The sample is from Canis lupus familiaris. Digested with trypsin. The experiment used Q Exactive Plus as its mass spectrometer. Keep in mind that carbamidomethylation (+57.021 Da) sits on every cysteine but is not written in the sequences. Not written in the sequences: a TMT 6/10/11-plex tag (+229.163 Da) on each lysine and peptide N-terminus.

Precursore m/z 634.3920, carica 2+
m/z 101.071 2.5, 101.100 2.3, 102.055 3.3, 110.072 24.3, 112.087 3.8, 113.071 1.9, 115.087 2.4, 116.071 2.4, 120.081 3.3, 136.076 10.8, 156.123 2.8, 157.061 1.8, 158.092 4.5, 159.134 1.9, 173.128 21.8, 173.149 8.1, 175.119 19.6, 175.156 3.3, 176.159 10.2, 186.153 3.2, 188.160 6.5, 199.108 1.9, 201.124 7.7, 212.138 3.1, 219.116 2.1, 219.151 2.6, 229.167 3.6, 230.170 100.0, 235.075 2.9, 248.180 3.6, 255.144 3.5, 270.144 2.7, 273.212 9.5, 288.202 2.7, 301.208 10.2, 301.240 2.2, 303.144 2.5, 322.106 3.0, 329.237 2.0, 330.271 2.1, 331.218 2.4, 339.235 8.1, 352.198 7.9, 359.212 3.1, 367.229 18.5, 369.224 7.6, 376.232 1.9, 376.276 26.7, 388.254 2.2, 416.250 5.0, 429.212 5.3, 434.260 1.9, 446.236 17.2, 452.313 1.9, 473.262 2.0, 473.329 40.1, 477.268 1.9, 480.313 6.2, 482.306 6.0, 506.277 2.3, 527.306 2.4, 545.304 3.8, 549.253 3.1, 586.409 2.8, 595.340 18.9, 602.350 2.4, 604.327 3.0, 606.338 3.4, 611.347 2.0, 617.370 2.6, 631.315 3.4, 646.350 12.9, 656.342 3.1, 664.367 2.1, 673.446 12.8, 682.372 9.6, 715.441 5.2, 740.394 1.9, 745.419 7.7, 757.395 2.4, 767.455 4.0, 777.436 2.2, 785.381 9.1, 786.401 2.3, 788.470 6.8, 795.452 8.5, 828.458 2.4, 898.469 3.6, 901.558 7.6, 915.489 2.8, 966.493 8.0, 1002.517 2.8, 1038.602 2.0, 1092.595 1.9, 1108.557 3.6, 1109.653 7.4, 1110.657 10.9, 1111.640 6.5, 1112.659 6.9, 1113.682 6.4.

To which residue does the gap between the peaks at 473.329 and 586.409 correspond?
Delta = 113.080; match: leucine or isoleucine (L/I) (residue mass 113.084).

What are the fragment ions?
mz,ion
110.072,immonium H
230.170,cleaved tag
339.235,a1
367.229,b1
376.276,y1
452.313,a2
473.329,y2
480.313,b2
586.409,y3
595.340,b3
664.367,b4-H2O
673.446,y4
682.372,b4
788.470,y5
795.452,b5
901.558,y6

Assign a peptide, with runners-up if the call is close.
HLDSLPK
Confidence: 0.99